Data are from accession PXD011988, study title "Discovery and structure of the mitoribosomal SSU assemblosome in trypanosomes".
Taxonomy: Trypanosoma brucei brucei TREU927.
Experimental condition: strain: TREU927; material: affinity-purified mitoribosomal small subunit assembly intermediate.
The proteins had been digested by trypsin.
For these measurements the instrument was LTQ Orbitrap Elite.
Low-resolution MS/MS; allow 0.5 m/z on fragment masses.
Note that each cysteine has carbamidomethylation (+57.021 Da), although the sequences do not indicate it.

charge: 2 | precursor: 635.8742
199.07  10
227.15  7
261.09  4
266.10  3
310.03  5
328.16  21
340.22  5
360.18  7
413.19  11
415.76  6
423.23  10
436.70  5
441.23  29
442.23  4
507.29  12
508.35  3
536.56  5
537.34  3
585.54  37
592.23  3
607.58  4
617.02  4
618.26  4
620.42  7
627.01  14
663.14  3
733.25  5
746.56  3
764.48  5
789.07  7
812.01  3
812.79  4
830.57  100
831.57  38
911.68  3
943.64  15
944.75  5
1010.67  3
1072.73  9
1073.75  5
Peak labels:
* 261.09 = y(2)
* 360.18 = y(3)
* 507.29 = y(4)
* 620.42 = y(5)
* 830.57 = y(7)
* 415.76 = y(7)^2
* 943.64 = y(8)
* 1072.73 = y(9)
* 585.54 = y(10)^2
* 199.07 = b(2)
* 328.16 = b(3)
* 441.23 = b(4)
* 764.48 = b(7)
* 911.68 = b(8)
* 1010.67 = b(9)
* 310.03 = b(3)-H2O
* 423.23 = b(4)-H2O
* 746.56 = b(7)-H2O
* 413.19 = a(4)
* 627.01 = parent-H2O^2
* 442.23 = b(4) 13C
* 508.35 = y(4) 13C
* 831.57 = y(7) 13C
* 944.75 = y(8) 13C
* 1073.75 = y(9) 13C
Putative IDs:
* TPELPLLFVNK - firm
Mods: none | Precursor error: +0.5 ppm | Bonds covered: 8 of 10 | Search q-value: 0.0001 | From protein: Glutaredoxin domain-containing protein (Tb07.29K4.100, Q57VU7) | Protein positions: 76-86 | Taxon: Trypanosoma brucei | Order taken from the database: P5-L6, N10-K11